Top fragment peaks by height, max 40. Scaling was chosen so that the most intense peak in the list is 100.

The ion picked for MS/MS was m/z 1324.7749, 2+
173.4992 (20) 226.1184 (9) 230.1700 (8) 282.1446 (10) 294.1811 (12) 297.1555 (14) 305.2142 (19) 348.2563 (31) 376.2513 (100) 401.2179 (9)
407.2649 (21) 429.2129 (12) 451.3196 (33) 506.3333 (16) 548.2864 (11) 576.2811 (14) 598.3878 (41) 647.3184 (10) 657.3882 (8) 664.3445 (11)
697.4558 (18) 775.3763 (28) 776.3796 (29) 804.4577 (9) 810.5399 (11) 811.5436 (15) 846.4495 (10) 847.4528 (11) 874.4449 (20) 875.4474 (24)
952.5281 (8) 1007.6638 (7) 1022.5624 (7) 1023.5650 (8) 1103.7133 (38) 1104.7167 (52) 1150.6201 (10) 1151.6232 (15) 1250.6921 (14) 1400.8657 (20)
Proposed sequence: [+304.2071]-APPSFFAQVPQAPPVLVFK[+304.2071]
Probability correct: 99%
Formula: C117[13C]14H200N24[15N]4O29 | Monoisotopic mass: 2647.5387 Da | Precursor mass error: -1.3 ppm | Intensity explained: 66% | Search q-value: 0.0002 | Protein match: Aspartate aminotransferase, cytoplasmic (Got1, P13221) | Position in protein: 2-20 | Neutral mass: 2647.535 Da | Stretches of unproven order: P2-S4, F6-A7, V9-A12, P13-V15
Explained peaks:
mz,ion
376.2513,b1
1104.7167,y7 iso1
598.3878,y2
1103.7133,y7
451.3196,y1
348.2563,a1
407.2649,int. PPVL
305.2142,whole tag
697.4558,y3
506.3333,int. PPVLV
297.1555,int. PQA
576.2811,int. PPSFF
429.2129,int. PPSF
294.1811,int. PPV
810.5399,y4
1150.6201,b8
647.3184,int. PPSFFA
282.1446,int. PPS
226.1184,int. PQ
804.4577,b5
1023.5650,b7 iso1
657.3882,b4
1022.5624,b7

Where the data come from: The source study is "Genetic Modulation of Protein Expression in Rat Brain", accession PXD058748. Taxon: Rattus norvegicus. The protease here was trypsin. Which instrument and fragmentation? Orbitrap Fusion and HCD.